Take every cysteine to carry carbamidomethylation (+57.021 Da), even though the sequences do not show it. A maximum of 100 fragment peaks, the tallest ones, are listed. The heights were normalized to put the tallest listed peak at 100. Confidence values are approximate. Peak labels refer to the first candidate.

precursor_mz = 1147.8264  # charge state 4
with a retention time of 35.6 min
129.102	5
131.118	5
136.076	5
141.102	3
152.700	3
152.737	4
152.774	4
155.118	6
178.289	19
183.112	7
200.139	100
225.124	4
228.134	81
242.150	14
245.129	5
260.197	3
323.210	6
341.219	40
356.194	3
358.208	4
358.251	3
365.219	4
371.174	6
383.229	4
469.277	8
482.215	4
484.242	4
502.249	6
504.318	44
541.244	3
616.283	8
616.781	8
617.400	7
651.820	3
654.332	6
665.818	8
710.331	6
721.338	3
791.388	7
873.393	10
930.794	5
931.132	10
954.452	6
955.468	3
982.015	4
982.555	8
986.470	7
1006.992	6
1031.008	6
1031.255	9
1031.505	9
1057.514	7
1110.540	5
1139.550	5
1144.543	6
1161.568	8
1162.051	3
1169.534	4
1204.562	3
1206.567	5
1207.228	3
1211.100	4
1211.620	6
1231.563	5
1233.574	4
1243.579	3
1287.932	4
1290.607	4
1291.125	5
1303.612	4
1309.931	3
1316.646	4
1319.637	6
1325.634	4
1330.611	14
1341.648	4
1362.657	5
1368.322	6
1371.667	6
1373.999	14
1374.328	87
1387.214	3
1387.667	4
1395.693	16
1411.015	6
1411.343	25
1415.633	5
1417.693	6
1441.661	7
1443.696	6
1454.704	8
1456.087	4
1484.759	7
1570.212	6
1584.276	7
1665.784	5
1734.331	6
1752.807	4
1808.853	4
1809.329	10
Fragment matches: 129.102 = y1-H2O; 136.076 = imm Y; 200.139 = a2; 228.134 = b2; 242.150 = int. IQ; 245.129 = int. PF; 260.197 = y2; 323.210 = b3-H2O; 341.219 = b3; 371.174 = int. PLC; 469.277 = b4; 504.318 = y4; 541.244 = int. PPSCV; 617.400 = y5; 930.794 = y23³⁺; 931.132 = y23³⁺ 13C; 982.555 = y8; 1110.540 = y18²⁺; 1290.607 = y21²⁺; 1341.648 = y33³⁺; 1371.667 = y11; 1373.999 = y34³⁺; 1395.693 = y23²⁺; 1443.696 = b36³⁺; 1484.759 = y12
Top hit: NIIQPPSCVLHYYNVPLCVTEETFTKLCNDHEVLPFIK
Confidence in the match: fairly confident
PTMs: only the fixed ones | Chemical formula: C208H319N51O60S3 | Calculated mass: 4587.2641 Da | Error: +2.7 ppm | Backbone bonds with an ion: 13 of 37 | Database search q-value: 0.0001 | Taxon: Mus musculus | Precursor neutral mass: 4587.276 Da | Order not shown by the fragments: N1-I2, P6-V15, P16-L17, C18-T20, E21-K26, C28-D30, H31-V33, P35-F36, I37-K38

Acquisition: The sample is from Mus musculus. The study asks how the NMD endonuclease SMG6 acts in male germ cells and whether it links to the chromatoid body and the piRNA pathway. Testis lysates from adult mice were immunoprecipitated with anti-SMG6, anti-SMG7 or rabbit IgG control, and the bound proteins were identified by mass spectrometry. Recorded for this sample: material: chromatoid body from testis; genotype: Smg6 germ-cell conditional knockout (Ngn3-Cre); extract: DDX4 immunoprecipitation (chromatoid body isolation). Cleaved with trypsin. Measured on LTQ Orbitrap Elite (HCD).